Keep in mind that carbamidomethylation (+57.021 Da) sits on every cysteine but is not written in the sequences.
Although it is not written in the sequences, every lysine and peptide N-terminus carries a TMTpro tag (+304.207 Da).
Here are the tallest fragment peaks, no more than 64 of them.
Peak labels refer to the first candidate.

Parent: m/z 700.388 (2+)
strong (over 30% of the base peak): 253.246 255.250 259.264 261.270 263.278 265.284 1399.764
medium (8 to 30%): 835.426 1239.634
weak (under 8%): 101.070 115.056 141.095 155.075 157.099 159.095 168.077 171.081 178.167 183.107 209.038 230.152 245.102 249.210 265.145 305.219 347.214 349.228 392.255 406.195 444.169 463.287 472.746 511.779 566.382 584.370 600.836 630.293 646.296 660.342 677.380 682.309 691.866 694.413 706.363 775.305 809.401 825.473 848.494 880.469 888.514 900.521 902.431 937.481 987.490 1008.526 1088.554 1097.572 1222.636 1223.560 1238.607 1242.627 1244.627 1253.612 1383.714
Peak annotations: precursor+ (1399.76), b6+ (835.43), b5+ (706.36), y3+ (694.41), precursor-NH3++ (691.87), b2+ (463.29), y6+ (937.48), y7+ (1008.53), y5+ (880.47), y3-NH3+ (677.38)
Match: SAGGEENK (prob. 90%)
Modified residues: only the fixed ones
Cleavages seen: 5 of 7
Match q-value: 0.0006
Stretches of unproven order: G4-E5, N7-K8

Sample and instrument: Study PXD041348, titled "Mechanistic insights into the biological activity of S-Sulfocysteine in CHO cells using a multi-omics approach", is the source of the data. Sample species: Cricetulus griseus. Sample conditions: run type: fraction series; strain: CHO-K1 GS; material: cells; extract: tryptic peptides, high pH reversed-phase fraction; fraction: fraction 1. The protease used was trypsin. MS instrument: timsTOF Pro.